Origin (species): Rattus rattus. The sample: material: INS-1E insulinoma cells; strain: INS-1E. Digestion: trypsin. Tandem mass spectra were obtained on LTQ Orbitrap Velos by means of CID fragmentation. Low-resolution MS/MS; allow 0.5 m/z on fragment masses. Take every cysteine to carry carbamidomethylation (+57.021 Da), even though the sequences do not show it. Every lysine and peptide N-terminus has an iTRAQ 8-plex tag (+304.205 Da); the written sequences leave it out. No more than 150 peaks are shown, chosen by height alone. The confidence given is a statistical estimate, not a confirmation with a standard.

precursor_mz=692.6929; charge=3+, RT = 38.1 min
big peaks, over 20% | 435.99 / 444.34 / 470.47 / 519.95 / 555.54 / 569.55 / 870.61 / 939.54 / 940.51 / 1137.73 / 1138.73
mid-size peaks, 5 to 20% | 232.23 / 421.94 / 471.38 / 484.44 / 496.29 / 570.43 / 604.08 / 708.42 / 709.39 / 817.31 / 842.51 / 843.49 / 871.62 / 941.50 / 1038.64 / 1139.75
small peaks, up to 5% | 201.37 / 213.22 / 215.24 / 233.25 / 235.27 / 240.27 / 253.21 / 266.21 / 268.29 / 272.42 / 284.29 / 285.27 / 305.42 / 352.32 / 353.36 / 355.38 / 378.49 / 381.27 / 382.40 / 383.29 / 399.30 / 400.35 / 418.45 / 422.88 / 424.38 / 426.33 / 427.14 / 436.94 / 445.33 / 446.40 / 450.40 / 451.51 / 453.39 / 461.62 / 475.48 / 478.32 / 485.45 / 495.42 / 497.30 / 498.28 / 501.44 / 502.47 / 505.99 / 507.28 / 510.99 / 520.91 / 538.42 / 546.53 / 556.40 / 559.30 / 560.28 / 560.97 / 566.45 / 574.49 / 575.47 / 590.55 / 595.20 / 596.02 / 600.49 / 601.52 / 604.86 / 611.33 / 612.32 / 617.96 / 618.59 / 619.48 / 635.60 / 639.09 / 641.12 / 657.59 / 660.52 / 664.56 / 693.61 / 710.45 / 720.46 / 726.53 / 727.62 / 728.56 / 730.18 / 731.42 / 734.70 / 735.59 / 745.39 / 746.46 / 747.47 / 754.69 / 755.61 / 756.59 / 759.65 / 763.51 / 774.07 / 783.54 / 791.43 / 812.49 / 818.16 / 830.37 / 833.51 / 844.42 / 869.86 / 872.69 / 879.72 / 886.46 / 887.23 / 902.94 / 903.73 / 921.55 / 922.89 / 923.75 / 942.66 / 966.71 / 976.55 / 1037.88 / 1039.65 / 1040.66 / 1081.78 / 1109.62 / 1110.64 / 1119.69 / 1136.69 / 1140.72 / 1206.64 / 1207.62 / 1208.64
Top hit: ITVHDPAVPPGEDPDGR
Confidence in the match: 99%
Chemical formula: C83[13C]7H142N25[15N]O30; Precursor error: -1.0 ppm; Share of listed intensity explained: 77%; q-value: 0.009; Measured neutral mass: 2075.057 Da
Peak identities: 232.23 is y2, 378.49 is b4++, 418.45 is b1, 421.94 is y8++, 435.99 is b5++, 444.34 is y4, 445.33 is y4 M+1, 470.47 is y9++, 484.44 is b6++, 519.95 is y10++ or b7++, 555.54 is y11++, 569.55 is b8++, 604.08 is y12++, 617.96 is b9++, 618.59 is b3, 619.48 is b3 M+1, 745.39 is y7, 746.46 is y7 M+1, 755.61 is b4, 756.59 is b4 M+1, 817.31 is b13++, 842.51 is y8, 843.49 is y8 M+1, 870.61 is b5, 871.62 is b5 M+1, 921.55 is y9-H2O, 939.54 is y9, 940.51 is y9 M+1, 1137.73 is b8, 1138.73 is b8 M+1, 1206.64 is y12, 1207.62 is y12 M+1